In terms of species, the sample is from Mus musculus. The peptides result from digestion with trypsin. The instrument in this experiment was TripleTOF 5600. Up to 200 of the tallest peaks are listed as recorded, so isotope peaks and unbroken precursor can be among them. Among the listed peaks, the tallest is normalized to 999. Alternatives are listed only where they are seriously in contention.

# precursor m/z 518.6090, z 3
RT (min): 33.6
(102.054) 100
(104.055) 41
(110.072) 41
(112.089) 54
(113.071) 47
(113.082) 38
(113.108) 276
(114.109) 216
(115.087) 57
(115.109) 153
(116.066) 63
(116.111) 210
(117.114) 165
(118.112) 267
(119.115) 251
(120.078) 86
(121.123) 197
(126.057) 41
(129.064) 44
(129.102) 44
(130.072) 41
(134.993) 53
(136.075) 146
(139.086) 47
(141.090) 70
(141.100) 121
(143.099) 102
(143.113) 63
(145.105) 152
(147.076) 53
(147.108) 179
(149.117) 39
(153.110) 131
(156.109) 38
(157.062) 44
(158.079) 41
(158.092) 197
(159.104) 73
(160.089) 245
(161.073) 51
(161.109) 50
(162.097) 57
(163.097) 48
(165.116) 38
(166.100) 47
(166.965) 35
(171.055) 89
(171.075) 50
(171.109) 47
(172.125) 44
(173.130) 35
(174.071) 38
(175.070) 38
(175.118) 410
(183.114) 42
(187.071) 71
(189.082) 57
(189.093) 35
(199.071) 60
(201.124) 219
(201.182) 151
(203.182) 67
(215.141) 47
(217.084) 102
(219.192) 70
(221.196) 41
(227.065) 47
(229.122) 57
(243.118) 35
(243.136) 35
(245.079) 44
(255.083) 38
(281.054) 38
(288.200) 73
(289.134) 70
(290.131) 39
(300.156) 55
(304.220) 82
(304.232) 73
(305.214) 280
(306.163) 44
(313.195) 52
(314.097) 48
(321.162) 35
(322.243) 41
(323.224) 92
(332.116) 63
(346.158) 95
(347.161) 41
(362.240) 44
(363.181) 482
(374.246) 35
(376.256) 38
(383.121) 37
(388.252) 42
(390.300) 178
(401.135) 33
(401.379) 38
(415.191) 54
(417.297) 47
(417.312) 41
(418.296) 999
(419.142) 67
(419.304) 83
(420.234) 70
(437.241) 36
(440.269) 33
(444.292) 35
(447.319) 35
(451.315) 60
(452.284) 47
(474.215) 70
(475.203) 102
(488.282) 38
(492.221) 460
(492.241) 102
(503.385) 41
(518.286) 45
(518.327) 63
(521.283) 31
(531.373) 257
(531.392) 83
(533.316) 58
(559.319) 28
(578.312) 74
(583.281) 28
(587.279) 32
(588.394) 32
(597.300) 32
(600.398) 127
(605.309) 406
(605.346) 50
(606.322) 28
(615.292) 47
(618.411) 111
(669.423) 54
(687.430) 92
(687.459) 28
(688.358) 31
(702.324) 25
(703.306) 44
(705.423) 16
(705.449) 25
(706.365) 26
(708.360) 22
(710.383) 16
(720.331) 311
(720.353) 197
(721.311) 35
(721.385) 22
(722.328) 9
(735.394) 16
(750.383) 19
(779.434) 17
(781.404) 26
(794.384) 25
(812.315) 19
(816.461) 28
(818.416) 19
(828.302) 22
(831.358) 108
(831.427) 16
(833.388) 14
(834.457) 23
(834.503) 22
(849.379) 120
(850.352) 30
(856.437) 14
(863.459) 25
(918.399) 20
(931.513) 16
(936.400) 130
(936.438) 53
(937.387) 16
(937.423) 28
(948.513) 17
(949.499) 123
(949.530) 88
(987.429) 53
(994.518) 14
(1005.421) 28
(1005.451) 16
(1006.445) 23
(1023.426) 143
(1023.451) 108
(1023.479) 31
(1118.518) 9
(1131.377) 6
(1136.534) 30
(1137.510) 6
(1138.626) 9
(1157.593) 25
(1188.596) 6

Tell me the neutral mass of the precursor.
1552.805 Da. Working: subtract the proton mass 1.00728 from the m/z, then multiply by 3.

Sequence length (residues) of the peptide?
A total of 11 residues.

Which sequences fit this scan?
- [iTRAQ8plex]-LLSSEDIEGMR [0.99]

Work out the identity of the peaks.
102.05 (imm(E)), 104.06 (imm(M)), 113.11 (reporter), 114.11 (reporter), 115.11 (reporter), 116.11 (reporter), 117.11 (reporter), 118.11 (reporter), 119.12 (reporter), 121.12 (reporter), 147.08 (internal-SS-CO), 157.06 (internal-SS-H2O), 158.09 (y(1)-NH3), 173.13 (internal-LS-CO), 175.07 (internal-SS), 175.12 (y(1)), 183.11 (internal-LS-H2O), 187.07 (internal-EG), 201.12 (internal-LS), 215.14 (internal-IE-CO), 243.14 (internal-IE), 289.13 (y(2)-NH3), 300.16 (internal-IEG), 305.21 (intact tag), 306.16 (y(2)), 346.16 (y(3)-NH3), 347.16 (y(3)-NH3 isotope), 363.18 (y(3)), 390.30 (a(1)), 418.30 (b(1)), 419.14 (internal-SSED), 474.22 (y(4)-H2O), 475.20 (y(4)-NH3), 492.22 (y(4)), 503.39 (a(2)), 531.37 (b(2)), 600.40 (b(3)-H2O), 605.31 (y(5)), 618.41 (b(3)), 687.43 (b(4)-H2O), 702.32 (y(6)-H2O), 703.31 (y(6)-NH3), 705.45 (b(4)), 720.33 (y(6)), 816.46 (b(5)-H2O), 831.36 (y(7)-H2O), 849.38 (y(7)), 918.40 (y(8)-H2O), 931.51 (b(6)-H2O), 936.40 (y(8)), 949.50 (b(6)), 1005.42 (y(9)-H2O), 1023.45 (y(9)), 1118.52 (y(10)-H2O), 1136.53 (y(10))

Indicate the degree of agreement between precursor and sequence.
m/z calculated: 518.6097. Resulting error: -1.4 ppm.

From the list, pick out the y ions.
y1, y2, y3, y4, y5, y6, y7, y8, y9 and y10.

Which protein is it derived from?
Methionine aminopeptidase 1 (Metap1, Q8BP48), residues 130 to 140 (shared; other genes: 1).